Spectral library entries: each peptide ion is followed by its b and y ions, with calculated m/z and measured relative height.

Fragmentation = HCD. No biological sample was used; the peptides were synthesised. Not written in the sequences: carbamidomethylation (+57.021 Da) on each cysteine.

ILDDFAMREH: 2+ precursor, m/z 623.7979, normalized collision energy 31
156.077 36 = y1+
227.175 34 = b2+
285.119 3 = y2+
322.153 2 = y5++
342.202 8 = b3+
395.687 6 = y6++
441.220 13 = y3+
453.200 12 = y7++
457.229 7 = b4+
510.714 24 = y8++
567.256 41 = y9++
572.261 23 = y4+
643.298 41 = y5+
790.366 37 = y6+
905.393 31 = y7+
962.476 3 = b8+
1020.420 100 = y8+
1091.519 9 = b9+
1133.504 22 = y9+

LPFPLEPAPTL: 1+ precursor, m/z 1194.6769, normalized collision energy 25
211.144 2 = b2+
330.202 16 = y3+
358.213 5 = b3+
401.239 2 = y4+
455.265 5 = b4+
498.292 45 = y5+
568.349 7 = b5+
627.335 8 = y6+
697.392 100 = b6+
794.445 3 = b7+
837.472 68 = y8+
865.482 60 = b8+
962.535 1 = b9+
984.540 16 = y9+
1063.582 8 = b10+
1081.593 10 = y10+

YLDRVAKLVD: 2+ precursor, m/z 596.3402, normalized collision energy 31
134.045 2 = y1+
233.113 42 = y2+
277.155 6 = b2+
346.197 6 = y3+
392.182 2 = b3+
400.753 6 = y7++
423.745 19 = b7++
458.267 2 = y8++
474.292 5 = y4+
480.287 100 = b8++
514.809 2 = y9++
529.821 67 = b9++
545.329 3 = y5+
548.283 7 = b4+
647.351 7 = b5+
718.388 29 = b6+
846.483 79 = b7+
915.526 8 = y8+
959.567 38 = b8+
1028.610 2 = y9+

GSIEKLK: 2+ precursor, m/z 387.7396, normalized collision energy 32
145.061 20 = b2+
147.113 38 = y1+
258.145 14 = b3+
260.197 38 = y2+
315.713 19 = y5++
359.229 12 = y6++
387.187 3 = b4+
388.292 32 = y3+
517.334 100 = y4+
628.366 4 = b6+
630.419 39 = y5+

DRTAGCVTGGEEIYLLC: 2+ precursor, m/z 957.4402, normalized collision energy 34
179.048 100 = y1+
272.135 3 = b2+
292.133 64 = y2+
373.183 1 = b3+
405.217 6 = y3+
431.198 1 = b8++
444.220 5 = b4+
488.219 4 = b10++
501.242 3 = b5+
552.741 11 = b11++
568.280 3 = y4+
617.262 39 = b12++
661.272 6 = b6+
673.804 11 = b13++
755.336 5 = b14++
760.341 15 = b7+
811.878 1 = b15++
861.388 13 = b8+
918.410 6 = b9+
975.431 4 = b10+
1104.474 9 = b11+
1233.516 32 = b12+
1346.600 14 = b13+
1509.664 3 = b14+